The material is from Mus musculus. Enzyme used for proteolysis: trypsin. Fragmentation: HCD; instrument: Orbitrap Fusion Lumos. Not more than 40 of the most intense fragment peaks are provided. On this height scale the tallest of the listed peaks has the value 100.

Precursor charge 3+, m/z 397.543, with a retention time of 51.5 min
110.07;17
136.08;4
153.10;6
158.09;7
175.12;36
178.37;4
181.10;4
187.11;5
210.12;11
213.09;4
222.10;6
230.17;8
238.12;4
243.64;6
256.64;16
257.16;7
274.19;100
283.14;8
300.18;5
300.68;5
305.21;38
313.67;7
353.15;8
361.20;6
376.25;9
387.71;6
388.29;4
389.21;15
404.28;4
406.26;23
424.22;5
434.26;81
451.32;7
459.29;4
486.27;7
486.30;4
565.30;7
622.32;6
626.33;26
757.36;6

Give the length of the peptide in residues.
It has 8 residues.

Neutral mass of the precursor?
First m/z − 1.00728, then × 3: 1189.607 Da.

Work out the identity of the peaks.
{"y1 +R": 175.12, "y2 +V": 274.19, "y3 +D": 389.21, "y4 +P": 486.27, "y4^2": 243.64, "y6 +GT[Dehydrated]": 626.33, "y6^2": 313.67, "y7 +M": 757.36, "b1 +[TMTpro]-E": 434.26, "b2 +M": 565.30, "b3 +G": 622.32, "y1-NH3": 158.09, "y2-NH3": 257.16, "a1": 406.26, "T[Dehydrated]P-CO internal": 153.10, "T[Dehydrated]P internal": 181.10, "PD internal": 213.09, "GT[Dehydrated]P internal": 238.12, "GT[Dehydrated]PD internal": 353.15, "cleaved tag": 305.21}

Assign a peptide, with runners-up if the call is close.
[TMTpro]-EMGT[Dehydrated]PDVR (0.90)

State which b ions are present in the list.
b1, b2 and b3.

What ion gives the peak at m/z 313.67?
The annotation at m/z 313.67 is y6^2, which stands for the last 6 residues (GTPDVR), charge 2+.